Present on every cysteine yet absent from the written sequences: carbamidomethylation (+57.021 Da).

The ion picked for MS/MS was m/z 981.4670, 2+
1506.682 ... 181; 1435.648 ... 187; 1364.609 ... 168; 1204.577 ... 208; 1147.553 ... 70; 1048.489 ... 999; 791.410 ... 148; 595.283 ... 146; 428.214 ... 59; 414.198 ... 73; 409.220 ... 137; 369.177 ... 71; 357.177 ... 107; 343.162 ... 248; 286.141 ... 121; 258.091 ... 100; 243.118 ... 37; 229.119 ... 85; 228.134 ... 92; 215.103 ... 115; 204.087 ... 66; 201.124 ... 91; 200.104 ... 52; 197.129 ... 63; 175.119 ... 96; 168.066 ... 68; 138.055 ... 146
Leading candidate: GAVDIAACGVPCPVGEFSR
Probability: 99%
Elemental formula: C83H132N24O27S2
Precursor mass error: +3.0 ppm
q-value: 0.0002
Source protein: Sushi, von Willebrand factor type A, EGF and pentraxin domain-containing protein 1 (SVEP1, F6Z058)
Organism: Equus caballus
Residues the ladder does not order: G1-V3, P11-C12, P13-V14, G15-E16, F17-S18
Peak annotations:
m/z 175.119: y1
m/z 197.129: internal VP
m/z 201.124: internal DI-CO
m/z 215.103: internal VD
m/z 228.134: b3
m/z 229.119: internal DI
m/z 258.091: internal PC
m/z 286.141: internal AVD
m/z 343.162: b4
m/z 409.220: y3
m/z 595.283: y5
m/z 791.410: y7
m/z 1048.489: y9
m/z 1147.553: y10
m/z 1204.577: y11
m/z 1364.609: y12
m/z 1435.648: y13
m/z 1506.682: y14

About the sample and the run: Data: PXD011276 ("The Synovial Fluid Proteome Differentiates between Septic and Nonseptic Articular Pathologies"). Sample from Equus caballus. The sample: material: synovial fluid; health: healthy; collection: post mortem, abattoir; extract: ProteoMiner low-abundance protein enrichment, on-bead tryptic digest. The digesting enzyme was trypsin. Spectra from Q Exactive.